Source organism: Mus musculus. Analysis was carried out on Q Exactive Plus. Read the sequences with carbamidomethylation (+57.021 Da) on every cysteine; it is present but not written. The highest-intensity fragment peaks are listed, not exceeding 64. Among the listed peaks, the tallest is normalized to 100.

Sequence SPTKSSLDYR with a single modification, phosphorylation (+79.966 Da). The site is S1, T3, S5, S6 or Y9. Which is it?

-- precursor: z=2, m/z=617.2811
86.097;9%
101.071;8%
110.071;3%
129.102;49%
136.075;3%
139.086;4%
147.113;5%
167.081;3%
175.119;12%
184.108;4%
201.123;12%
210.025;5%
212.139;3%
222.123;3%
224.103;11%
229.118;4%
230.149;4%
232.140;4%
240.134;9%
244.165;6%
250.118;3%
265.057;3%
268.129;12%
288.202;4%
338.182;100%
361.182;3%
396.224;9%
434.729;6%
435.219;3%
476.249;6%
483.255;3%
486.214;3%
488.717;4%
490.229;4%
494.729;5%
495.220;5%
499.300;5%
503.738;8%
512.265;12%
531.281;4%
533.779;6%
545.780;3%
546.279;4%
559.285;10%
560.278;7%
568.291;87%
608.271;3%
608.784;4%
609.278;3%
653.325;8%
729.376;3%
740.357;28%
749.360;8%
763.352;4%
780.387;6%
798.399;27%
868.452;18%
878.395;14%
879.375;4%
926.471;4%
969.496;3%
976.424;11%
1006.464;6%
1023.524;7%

The ion evidence from b2 at 265.057, y9++ at 533.779 and y8 at 969.496 matches a modified S1 and not a modification on T3. y7++ at 434.729, y6 at 740.357 and y7 at 868.452 can be explained by S1 but not by S5. When tested against y5 at 653.325, y6 at 740.357 and y7 at 868.452, the placement at S1 holds and the placement at S6 does not. S1 is the site: S(ph)PTKSSLDYR.

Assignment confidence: 0.99
Ion assignments: y1 at 175.12 | y2 at 338.18 | y5 at 653.33 | y6 at 740.36 | y7 at 868.45 | y7++ at 434.73 | y8 at 969.50 | y9++ at 533.78 | b2 at 265.06 | y8-H2O++ at 476.25 | b2-H3PO4 at 167.08 | b3-H3PO4 at 268.13 | b4-H3PO4 at 396.22 | b5-H3PO4 at 483.26 | b8-H3PO4 at 798.40 | precursor-H3PO4++ at 568.29 | precursor-H2O++ at 608.27 | internal SL at 201.12 | internal TK-H2O at 212.14 | internal LD at 229.12 | internal TK at 230.15 | imm. L/I at 86.10 | imm. Y at 136.08